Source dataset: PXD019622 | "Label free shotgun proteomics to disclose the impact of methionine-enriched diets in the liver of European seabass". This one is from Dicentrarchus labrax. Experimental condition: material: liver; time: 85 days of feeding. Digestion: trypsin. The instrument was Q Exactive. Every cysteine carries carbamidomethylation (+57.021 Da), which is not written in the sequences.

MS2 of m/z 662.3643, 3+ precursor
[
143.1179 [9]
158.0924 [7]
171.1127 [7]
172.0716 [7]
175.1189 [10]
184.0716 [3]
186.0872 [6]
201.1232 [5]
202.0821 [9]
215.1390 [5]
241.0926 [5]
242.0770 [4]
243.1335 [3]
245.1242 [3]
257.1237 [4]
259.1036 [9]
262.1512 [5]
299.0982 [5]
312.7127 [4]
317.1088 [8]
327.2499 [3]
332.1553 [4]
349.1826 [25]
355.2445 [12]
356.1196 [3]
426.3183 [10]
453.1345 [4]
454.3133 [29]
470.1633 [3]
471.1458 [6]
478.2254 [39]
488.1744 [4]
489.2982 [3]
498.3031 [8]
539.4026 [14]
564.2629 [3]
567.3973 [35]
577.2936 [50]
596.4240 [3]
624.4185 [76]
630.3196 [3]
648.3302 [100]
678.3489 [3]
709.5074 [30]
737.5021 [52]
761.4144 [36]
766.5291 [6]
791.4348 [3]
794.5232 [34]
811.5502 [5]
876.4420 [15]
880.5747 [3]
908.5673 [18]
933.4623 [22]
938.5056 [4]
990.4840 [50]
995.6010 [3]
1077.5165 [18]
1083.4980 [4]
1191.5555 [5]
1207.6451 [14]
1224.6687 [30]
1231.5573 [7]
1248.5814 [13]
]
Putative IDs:
- RVVVIGIGNSGGDIAVESSR 99%
Error: +0.5 ppm
Bond coverage: 17 of 19
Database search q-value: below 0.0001
Species: Dicentrarchus labrax
Observed mass: 1984.071 Da
Order taken from the database: R1-V3
Fragment ions:
mz,ion
648.3302,y6
624.4185,b6
737.5021,b7
577.2936,y5
990.4840,y10
478.2254,y4
761.4144,y7
567.3973,b5
794.5232,b8
709.5074,a7
1224.6687,b13
454.3133,b4
349.1826,y3
933.4623,y9
908.5673,b9
1077.5165,y11
876.4420,y8
539.4026,a5
1207.6451,b13-NH3
1248.5814,y13
355.2445,b3
175.1189,y1
426.3183,a4
202.0821,int. NS
143.1179,int. IG-CO
259.1036,int. GNS
317.1088,int. SGGD
498.3031,b10^2
172.0716,int. GN
158.0924,y1-NH3
1231.5573,y13-NH3
171.1127,int. IG
766.5291,a8
1191.5555,y12
262.1512,y2
241.0926,int. GNS-H2O
312.7127,b6^2
332.1553,y3-NH3
327.2499,a3
630.3196,y6-H2O
880.5747,a9
995.6010,b10
245.1242,y2-NH3
489.2982,b10-H2O^2
596.4240,a6
184.0716,int. NS-H2O